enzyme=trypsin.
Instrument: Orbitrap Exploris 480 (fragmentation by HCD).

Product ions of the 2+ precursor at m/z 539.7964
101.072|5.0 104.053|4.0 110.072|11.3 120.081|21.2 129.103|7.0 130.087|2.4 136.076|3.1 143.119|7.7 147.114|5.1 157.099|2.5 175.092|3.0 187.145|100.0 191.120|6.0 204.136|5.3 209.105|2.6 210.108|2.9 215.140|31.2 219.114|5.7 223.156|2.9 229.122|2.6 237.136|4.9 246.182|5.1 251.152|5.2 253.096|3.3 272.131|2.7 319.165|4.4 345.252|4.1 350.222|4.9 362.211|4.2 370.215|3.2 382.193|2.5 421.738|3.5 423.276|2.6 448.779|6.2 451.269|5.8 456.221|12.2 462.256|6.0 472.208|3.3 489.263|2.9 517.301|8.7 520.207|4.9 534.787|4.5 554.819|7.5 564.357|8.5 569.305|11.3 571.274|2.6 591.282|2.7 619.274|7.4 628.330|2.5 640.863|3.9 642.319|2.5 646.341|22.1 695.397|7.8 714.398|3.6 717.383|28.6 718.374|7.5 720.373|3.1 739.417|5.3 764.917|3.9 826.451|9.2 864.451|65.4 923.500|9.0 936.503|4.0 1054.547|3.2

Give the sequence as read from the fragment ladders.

Precursor: m/z 539.7964; charge: 2+; neutral mass: 1077.578 Da.

y ladder (C-terminus first), start = water + proton (19.018):
y1 147.114: +128.096 = K
y2 246.182: +99.068 = V
y3 345.252: +99.070 = V
y5 517.301: +172.049 = tentatively D + G, order unknown
y6 646.341: +129.040 = E
y7 717.383: +71.042 = A
y8 864.451: +147.068 = F
Subtracting the last y ion from MH+: 214.13 = tentatively L/I + T, order unknown

b series read N-terminus first; origin at a proton (1.007):
b2 215.140: +214.133 = tentatively L/I + T, order unknown
b3 362.211: +147.071 = F

From these steps alone: [214.133]FAE[172.049]VVK.

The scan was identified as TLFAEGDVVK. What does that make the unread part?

214.133 = TL (calculated 214.132)
172.049 = GD (calculated 172.048)
Whole peptide: calculated 1077.571 Da, measured 1077.578.

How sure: 99%
Annotation: 147.114 is y1+, 246.182 is y2+, 345.252 is y3+, 517.301 is y5+, 646.341 is y6+, 717.383 is y7+, 864.451 is y8+, 215.140 is b2+, 362.211 is b3+, 129.103 is y1-H2O+, 130.087 is y1-NH3+, 628.330 is y6-H2O+, 187.145 is a2+, 191.120 is int(FA-CO), 219.114 is int(FA), 120.081 is Imm-F
Probably co-isolated: TIVHLMPSGILHDGK, 3+, precursor 539.97. Ions: 204.136 is y2+, 319.165 is y3+, 451.269 is b4+, 456.221 is y4+, 564.357 is b5+, 569.305 is y5+, 695.397 is b6+, 739.417 is y7+, 826.451 is y8+, 923.500 is y9+, 936.503 is b9+, 1054.547 is y10+